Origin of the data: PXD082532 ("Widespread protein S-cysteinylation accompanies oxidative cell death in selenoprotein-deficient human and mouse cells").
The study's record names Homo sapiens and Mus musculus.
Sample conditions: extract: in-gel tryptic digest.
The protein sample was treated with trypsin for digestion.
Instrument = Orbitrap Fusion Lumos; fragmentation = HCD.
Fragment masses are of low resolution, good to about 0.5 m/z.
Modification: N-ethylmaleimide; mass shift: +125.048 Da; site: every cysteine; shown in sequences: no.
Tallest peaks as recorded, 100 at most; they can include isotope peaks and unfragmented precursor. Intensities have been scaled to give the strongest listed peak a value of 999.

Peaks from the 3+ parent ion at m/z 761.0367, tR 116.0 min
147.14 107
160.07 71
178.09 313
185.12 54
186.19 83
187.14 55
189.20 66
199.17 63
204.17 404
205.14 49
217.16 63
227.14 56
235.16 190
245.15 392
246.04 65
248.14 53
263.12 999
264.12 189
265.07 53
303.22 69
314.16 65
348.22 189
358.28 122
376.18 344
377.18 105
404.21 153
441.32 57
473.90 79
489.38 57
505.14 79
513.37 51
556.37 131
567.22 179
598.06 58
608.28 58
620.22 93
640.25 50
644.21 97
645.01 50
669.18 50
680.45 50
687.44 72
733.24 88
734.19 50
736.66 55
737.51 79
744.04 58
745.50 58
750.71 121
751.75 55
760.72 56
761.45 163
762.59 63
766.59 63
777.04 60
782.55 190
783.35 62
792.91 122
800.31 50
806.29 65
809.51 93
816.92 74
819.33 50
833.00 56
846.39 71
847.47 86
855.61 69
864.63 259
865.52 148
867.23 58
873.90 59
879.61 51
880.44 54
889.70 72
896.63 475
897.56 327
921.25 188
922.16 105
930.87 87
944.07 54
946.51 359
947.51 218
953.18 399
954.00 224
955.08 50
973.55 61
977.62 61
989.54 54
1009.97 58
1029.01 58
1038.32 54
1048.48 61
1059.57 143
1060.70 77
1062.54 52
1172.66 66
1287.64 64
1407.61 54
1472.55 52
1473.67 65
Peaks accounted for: y1 (147.14), y2-H2O (186.19), y2 (204.17), y3 (303.22), y9-H2O+++ or y9-NH3+++ (348.22), y4 (404.21), y5 (567.22), y11++ (644.21), y6 (680.45), y13++ (782.55), y7 (809.51), y14++ (896.63), y8 (946.51), y8 iso1 (947.51), y15++ (953.18), y9 (1059.57), y9 iso1 (1060.70), y10 (1172.66), y11 (1287.64)
Suggested sequence: [Carbamyl]-YGIICM[Oxidation]EDLIHEIYTVGK [0.80]